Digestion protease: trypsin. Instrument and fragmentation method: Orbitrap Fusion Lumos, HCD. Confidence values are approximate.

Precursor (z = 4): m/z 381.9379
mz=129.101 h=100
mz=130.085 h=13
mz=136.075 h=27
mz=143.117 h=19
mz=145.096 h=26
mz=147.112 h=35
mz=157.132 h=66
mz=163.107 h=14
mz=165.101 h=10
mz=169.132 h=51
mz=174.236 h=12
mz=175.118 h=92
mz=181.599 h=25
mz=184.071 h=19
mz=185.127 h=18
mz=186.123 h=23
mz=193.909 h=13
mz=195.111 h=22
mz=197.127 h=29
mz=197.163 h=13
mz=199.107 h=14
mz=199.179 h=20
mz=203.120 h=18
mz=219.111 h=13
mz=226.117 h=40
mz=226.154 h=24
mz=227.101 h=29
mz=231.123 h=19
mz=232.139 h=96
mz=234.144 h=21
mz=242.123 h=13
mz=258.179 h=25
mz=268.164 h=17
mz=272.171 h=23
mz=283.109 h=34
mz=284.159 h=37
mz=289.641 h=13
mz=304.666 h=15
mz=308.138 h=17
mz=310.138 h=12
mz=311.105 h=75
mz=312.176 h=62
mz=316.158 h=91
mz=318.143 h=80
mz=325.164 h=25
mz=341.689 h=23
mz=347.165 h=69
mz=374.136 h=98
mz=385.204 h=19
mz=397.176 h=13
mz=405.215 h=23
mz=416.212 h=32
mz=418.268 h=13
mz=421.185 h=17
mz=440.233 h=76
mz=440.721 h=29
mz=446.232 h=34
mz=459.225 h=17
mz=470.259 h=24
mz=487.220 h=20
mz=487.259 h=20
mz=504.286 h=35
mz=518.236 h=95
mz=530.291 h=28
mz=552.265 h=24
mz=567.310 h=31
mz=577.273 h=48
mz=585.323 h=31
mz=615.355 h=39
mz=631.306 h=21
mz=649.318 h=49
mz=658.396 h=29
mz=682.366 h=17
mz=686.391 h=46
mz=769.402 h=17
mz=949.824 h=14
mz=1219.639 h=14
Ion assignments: y1 +R = 175.118; y2 +H = 312.176; y3 +Q = 440.233; y6 +GGK = 682.366; y6^2 = 341.689; y7 +S = 769.402; y7^2 = 385.204; b2 +M(+15.99)Y = 311.105; y5-17^2 = 304.666; y8-17^2 = 440.721; b3-64 = 318.143; a2 = 283.109; Y immonium = 136.075
Leading candidate: M(+15.99)YAVFQSGGKQHR
ID confidence: confident
PTMs: oxidation on M1
Chemical formula: C66H101N21O19S
Monoisotopic mass: 1523.7303 Da
Precursor mass error: -5.1 ppm
Matched intensity: 22%
Bonds covered: 6 of 12
Observed mass: 1523.722 Da